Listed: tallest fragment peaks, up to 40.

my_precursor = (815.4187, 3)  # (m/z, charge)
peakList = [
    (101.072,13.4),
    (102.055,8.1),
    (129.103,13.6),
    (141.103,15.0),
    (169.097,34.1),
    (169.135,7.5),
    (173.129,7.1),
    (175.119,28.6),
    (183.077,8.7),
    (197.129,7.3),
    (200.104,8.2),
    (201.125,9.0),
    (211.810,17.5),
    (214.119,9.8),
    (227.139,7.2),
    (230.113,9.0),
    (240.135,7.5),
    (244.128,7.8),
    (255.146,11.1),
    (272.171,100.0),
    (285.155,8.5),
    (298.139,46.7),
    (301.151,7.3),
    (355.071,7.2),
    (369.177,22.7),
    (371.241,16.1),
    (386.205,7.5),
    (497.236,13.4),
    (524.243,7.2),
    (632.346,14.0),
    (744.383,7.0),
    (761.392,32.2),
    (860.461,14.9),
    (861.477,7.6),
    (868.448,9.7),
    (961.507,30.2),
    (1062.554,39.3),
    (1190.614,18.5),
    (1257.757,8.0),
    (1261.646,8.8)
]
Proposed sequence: ISTGATAAAAAPAEAQTTVENFVPR
Estimated probability: 99%
Modifications: none
Elemental formula: C105H170N30O37
Calculated mass: 2443.2343 Da
Intensity explained: 87%
Source protein: Outer membrane protein assembly factor BamE (bamE, Q0K704)
Location: 150-174
Species: Cupriavidus necator
Measured neutral mass: 2443.234 Da
Order taken from the database: I1-S2, T3-A9, A10-E14, N21-F22
Interpreted peaks: imm Q 101.07, imm E 102.06, internal AP-CO 141.10, internal AP 169.10, internal VP-CO 169.14, a2 173.13, y1 175.12, internal VP 197.13, internal AQ 200.10, b2 201.13, internal AAA 214.12, internal QT 230.11, internal AAP 240.14, internal ATA 244.13, y2-NH3 255.15, y2 272.17, internal AAAA 285.16, internal PAE 298.14, internal AQT 301.15, internal APAE 369.18, y3 371.24, internal PAEAQ 497.24, y5 632.35, b9 744.38, y6 761.39, y7 860.46, b11-H2O 868.45, y8 961.51, y9 1062.55, y10 1190.61, y11 1261.65

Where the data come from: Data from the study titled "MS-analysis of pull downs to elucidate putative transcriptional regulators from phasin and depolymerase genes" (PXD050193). Organism of origin: Cupriavidus necator H16. Sample conditions: strain: Re2058/pCB113 (derived from H16); material: promoter pull-down eluate from crude protein extract; medium: mineral salts medium with canola oil and urea; treatment: promoter DNA pull-down. The digestion used trypsin. Instrument = Q Exactive HF. Note that fragments of known charge are reported as if singly charged.